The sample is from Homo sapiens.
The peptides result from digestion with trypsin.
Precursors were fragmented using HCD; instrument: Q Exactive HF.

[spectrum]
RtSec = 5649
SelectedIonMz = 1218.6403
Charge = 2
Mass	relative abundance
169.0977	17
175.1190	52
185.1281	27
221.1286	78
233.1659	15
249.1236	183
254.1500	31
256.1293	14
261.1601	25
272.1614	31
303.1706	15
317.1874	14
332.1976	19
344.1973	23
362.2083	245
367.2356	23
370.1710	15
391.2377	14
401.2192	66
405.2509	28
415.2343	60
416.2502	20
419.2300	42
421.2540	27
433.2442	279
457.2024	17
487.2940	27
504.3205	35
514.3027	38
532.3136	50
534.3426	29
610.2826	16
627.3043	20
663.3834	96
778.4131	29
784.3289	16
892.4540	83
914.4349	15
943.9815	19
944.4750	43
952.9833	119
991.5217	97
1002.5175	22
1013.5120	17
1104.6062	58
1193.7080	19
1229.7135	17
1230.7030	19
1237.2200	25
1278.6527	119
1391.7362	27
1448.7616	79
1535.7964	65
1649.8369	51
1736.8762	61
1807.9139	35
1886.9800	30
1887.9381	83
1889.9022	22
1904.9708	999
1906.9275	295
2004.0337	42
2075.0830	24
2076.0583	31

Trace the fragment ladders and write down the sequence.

With m/z 1218.6403 and charge 2+, the precursor has a neutral mass of 2435.266 Da.

Beginning at water plus a proton (19.018), read the y ions from the C-terminus:
y1 175.1190: +156.1012 = R
y3 421.2540: +246.1350 = possibly F + V
y4 534.3426: +113.0886 = L/I
y5 663.3834: +129.0408 = E
y6 778.4131: +115.0297 = D
y7 892.4540: +114.0409 = N
y8 991.5217: +99.0677 = V
y9 1104.6062: +113.0845 = L/I
y10 1278.6527: +174.0465 = C(+71.04)
y11 1391.7362: +113.0835 = L/I
y12 1448.7616: +57.0254 = G
y13 1535.7964: +87.0348 = S
y14 1649.8369: +114.0405 = N
y15 1736.8762: +87.0393 = S
y16 1807.9139: +71.0377 = A
y17 1904.9708: +97.0569 = P
y18 2004.0337: +99.0629 = V
y19 2075.0830: +71.0493 = A
Step from the final y ion to the whole peptide (MH+): 361.19 = a gap of unknown composition

Series: b; read from: N-terminus; start: a proton (1.007):
b2 249.1236: +248.1163 = possibly F + T
b3 362.2083: +113.0847 = L/I
b4 433.2442: +71.0359 = A
b5 532.3136: +99.0694 = V

Putting the steps together: [gap 248.1163]LAVPASNSGLC(pam)LVNDEL[gap 246.1350]R. This is not a full sequence. Mass does not tell L from I, so L stands for either.

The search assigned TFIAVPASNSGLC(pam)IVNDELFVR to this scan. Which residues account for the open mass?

248.1163: TF, 248.116 by calculation
246.1350: FV, 246.137 by calculation
The peptide's calculated mass is 2435.252 Da.

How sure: 99%
Peaks accounted for:
m/z 169.0977: int(PA)
m/z 175.1190: y1
m/z 185.1281: int(IA)
m/z 221.1286: a2
m/z 233.1659: int(FI-CO)
m/z 249.1236: b2
m/z 256.1293: int(PAS)
m/z 261.1601: int(FI)
m/z 332.1976: int(FIA)
m/z 344.1973: b3-H2O
m/z 362.2083: b3
m/z 370.1710: int(PASN)
m/z 405.2509: a4
m/z 415.2343: b4-H2O
m/z 421.2540: y3
m/z 433.2442: b4
m/z 457.2024: int(PASNS)
m/z 504.3205: a5
m/z 514.3027: b5-H2O
m/z 532.3136: b5
m/z 534.3426: y4
m/z 663.3834: y5
m/z 778.4131: y6
m/z 892.4540: y7
m/z 943.9815: y17-H2O++
m/z 944.4750: y17-NH3++
m/z 952.9833: y17++
m/z 991.5217: y8
m/z 1002.5175: y18++
m/z 1104.6062: y9
m/z 1278.6527: y10
m/z 1391.7362: y11
m/z 1448.7616: y12
m/z 1535.7964: y13
m/z 1649.8369: y14
m/z 1736.8762: y15
m/z 1807.9139: y16
m/z 1887.9381: y17-NH3
m/z 1904.9708: y17
m/z 2004.0337: y18
m/z 2075.0830: y19